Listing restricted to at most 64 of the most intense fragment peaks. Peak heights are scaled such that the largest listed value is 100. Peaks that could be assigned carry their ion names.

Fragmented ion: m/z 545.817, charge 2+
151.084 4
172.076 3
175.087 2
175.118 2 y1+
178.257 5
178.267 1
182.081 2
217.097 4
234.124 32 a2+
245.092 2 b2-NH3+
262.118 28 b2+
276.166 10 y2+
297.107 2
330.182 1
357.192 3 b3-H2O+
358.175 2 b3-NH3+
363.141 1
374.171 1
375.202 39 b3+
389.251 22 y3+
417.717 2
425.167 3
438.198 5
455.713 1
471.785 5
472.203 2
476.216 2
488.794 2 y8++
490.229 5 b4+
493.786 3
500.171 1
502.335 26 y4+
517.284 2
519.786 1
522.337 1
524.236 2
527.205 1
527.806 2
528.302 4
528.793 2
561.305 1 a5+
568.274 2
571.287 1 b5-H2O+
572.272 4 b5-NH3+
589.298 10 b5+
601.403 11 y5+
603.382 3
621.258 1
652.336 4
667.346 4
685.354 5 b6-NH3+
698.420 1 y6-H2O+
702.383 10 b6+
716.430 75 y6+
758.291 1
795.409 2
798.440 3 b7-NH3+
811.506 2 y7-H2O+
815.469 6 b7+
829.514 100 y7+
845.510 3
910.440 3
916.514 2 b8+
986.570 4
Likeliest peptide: NFIDVIITR
Probability correct: 0.99
Mods: none
Chemical formula: C50H83N13O14
Calculated mass: 1089.6182 Da
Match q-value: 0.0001
Observed mass: 1089.619 Da
Residues the ladder does not order: none

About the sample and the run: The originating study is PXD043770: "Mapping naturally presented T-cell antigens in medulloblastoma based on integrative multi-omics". Species of origin: Homo sapiens. Recorded for this sample: material: brain tumor tissue; clinical group: medulloblastoma; extract: HLA class I immunoprecipitation (W6/32). Digestion protocol: none (no protease). The fragmentation method was CID, and the measurements were made on Orbitrap Fusion Lumos.